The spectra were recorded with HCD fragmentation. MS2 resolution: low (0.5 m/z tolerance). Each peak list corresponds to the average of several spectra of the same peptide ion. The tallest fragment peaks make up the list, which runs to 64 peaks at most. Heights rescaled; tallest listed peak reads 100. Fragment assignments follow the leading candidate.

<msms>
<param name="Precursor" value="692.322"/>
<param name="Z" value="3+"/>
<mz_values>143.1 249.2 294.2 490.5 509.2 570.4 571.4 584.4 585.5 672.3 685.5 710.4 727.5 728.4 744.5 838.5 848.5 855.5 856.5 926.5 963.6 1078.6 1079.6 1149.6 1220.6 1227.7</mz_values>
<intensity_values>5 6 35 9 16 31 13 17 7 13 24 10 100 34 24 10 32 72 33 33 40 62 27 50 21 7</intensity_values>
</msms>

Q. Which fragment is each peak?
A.
y2 +FK: 294.2
y4 +YL: 570.4
y5 +D: 685.5
y6 +Y: 848.5
y7 +D: 963.6
y8 +D: 1078.6
y9 +A: 1149.6
y10 +A: 1220.6
b6: 727.5
b7 +Q: 855.5
b8 +A: 926.5
b11 +ADD: 1227.7
b6-NH3: 710.4
b7-NH3: 838.5
b9-H2O^2: 490.5
b13-H2O^2: 744.5
a5: 584.4
y4 isotope: 571.4
b6 isotope: 728.4
b7 isotope: 856.5
y8 isotope: 1079.6

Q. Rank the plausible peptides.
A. RPATWDQAADDYDYLFK (99%)

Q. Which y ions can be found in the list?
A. y2, y4, y5, y6, y7, y8, y9 and y10.